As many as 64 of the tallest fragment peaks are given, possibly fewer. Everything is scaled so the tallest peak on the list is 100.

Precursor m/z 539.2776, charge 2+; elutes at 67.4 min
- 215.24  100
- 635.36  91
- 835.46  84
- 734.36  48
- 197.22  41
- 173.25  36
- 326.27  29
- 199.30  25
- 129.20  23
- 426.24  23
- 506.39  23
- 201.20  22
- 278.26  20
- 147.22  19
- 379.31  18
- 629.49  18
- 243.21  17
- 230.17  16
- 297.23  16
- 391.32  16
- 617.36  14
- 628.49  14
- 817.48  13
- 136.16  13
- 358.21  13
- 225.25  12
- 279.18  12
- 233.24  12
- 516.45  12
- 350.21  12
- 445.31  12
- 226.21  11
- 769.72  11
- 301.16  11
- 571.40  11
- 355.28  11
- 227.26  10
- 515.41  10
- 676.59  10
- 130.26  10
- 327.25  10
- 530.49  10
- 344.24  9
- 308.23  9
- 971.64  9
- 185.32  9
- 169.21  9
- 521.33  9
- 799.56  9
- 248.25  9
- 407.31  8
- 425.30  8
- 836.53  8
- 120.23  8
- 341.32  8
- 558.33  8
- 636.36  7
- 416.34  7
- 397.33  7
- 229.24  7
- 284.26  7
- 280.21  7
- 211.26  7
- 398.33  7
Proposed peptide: EITVEDLMK
P(correct): 0.99
PTMs: none | Monoisotopic mass: 1076.5424 Da | Mass error: -1.6 ppm | Share of listed intensity explained: 50% | Backbone bonds with an ion: 7 of 8 | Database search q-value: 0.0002 | Observed mass: 1076.541 Da | Order not shown by the fragments: E1-I2
Fragment matches: 215.24 (a(2)), 635.36 (y(5)), 835.46 (y(7)), 734.36 (y(6)), 326.27 (b(3)-H2O), 129.20 (y(1)-H2O), 506.39 (y(4)), 278.26 (y(2)), 147.22 (y(1)), 243.21 (b(2)), 391.32 (y(3)), 617.36 (y(5)-H2O), 817.48 (y(7)-H2O), 225.25 (b(2)-H2O), 530.49 (parent-H2O²⁺), 344.24 (b(3)), 425.30 (b(4)-H2O), 836.53 (y(7)+i), 636.36 (y(5)+i)

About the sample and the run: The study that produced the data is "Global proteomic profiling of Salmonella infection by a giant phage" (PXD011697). Sample details: organism: Salmonella enterica serovar Typhimurium; material: cells; medium: M9CA medium with glucose. Enzyme: trypsin. Instrument = Orbitrap Fusion Lumos. The fragment scans are low resolution (about ±0.5 m/z).